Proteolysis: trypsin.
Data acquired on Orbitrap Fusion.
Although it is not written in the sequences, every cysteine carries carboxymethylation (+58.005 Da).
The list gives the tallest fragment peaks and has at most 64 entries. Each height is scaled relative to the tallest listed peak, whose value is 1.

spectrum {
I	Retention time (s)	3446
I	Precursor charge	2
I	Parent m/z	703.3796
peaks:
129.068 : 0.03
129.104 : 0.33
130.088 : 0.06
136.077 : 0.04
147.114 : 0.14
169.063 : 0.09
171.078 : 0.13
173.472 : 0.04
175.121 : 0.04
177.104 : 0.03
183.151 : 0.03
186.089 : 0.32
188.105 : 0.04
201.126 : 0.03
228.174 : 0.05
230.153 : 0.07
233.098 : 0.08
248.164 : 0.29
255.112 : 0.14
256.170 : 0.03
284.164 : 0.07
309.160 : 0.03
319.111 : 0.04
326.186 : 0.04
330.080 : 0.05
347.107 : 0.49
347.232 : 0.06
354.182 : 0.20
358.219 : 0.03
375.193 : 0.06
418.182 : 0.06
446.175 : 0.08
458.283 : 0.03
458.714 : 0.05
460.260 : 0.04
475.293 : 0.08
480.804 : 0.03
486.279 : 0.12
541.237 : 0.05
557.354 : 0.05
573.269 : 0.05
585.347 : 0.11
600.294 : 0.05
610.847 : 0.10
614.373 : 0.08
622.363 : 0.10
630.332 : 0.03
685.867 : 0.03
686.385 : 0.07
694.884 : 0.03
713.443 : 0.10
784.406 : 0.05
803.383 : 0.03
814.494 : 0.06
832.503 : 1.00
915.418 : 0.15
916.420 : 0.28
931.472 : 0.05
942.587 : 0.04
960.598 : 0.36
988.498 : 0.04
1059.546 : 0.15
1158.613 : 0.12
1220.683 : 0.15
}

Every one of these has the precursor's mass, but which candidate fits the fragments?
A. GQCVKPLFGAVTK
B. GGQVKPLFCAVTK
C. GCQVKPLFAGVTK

The answer is A.

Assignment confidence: 0.99
Annotated peaks: 147.11 y1 +K, 248.16 y2 +T, 347.23 y3 +V, 475.29 y5 +GA, 622.36 y6 +F, 832.50 y8 +PL, 960.60 y9 +K, 480.80 y9²⁺, 1220.68 y11 +CV, 610.85 y11²⁺, 186.09 b2 +GQ, 347.11 b3 +C, 446.18 b4 +V, 784.41 b7 +KPL, 931.47 b8 +F, 988.50 b9 +G, 1059.55 b10 +A, 1158.61 b11 +V, 630.33 b12²⁺ +T, 129.10 y1-H2O, 130.09 y1-NH3, 230.15 y2-H2O, 814.49 y8-H2O, 942.59 y9-H2O, 169.06 b2-NH3, 330.08 b3-NH3, 319.11 a3, 418.18 a4, 129.07 internal GA, 201.13 internal VT, 228.17 internal VK, 358.22 internal PLF, 486.28 internal PLFGA, 585.35 internal PLFGAV